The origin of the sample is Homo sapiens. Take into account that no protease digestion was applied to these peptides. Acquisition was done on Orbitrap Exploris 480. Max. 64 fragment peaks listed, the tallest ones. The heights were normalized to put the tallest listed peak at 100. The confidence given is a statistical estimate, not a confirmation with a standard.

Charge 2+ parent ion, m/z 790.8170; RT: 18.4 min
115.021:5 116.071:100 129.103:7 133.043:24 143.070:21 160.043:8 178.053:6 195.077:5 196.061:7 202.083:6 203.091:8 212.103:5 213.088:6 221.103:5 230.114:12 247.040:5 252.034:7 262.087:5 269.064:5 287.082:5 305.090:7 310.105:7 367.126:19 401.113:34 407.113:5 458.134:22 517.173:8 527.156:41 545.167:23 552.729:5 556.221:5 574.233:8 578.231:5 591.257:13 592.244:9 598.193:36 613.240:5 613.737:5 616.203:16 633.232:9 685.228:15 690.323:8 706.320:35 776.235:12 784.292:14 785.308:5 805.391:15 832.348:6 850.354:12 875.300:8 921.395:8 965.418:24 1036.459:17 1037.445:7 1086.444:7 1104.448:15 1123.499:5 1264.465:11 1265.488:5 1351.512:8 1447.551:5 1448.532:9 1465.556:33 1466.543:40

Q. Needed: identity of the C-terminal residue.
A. That is proline (P).

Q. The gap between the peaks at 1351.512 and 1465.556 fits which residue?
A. The observed gap, 114.044, agrees with the residue mass of asparagine (N), 114.043.

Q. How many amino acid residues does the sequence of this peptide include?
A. The peptide is 14 residues long.

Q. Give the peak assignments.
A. 116.071 = y1 | 133.043 = Imm-C(cam) | 202.083 = int(SN) | 212.103 = y2-18 | 213.088 = a2 | 230.114 = y2 | 262.087 = int(TC(+57.02)) | 287.082 = int(C(+57.02)GS-18) | 305.090 = int(C(+57.02)GS) | 401.113 = b3 | 458.134 = b4 | 517.173 = a5 | 527.156 = b5-18 | 545.167 = b5 | 552.729 = b10^2 | 578.231 = y5 | 598.193 = b6-18 | 616.203 = b6 | 706.320 = y6 | 776.235 = b7 | 805.391 = y7 | 875.300 = b8 | 965.418 = y8 | 1036.459 = y9 | 1086.444 = b10-18 | 1104.448 = b10 | 1123.499 = y10 | 1351.512 = b12 | 1447.551 = b13-18 | 1448.532 = b13-17 | 1465.556 = b13

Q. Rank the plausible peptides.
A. (-17.03)-QEC(+57.02)GSAC(+57.02)VKTC(+57.02)SNP
Conf.: 0.90

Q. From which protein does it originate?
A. Mucin-6 (MUC6, Q6W4X9), residues 309 to 322.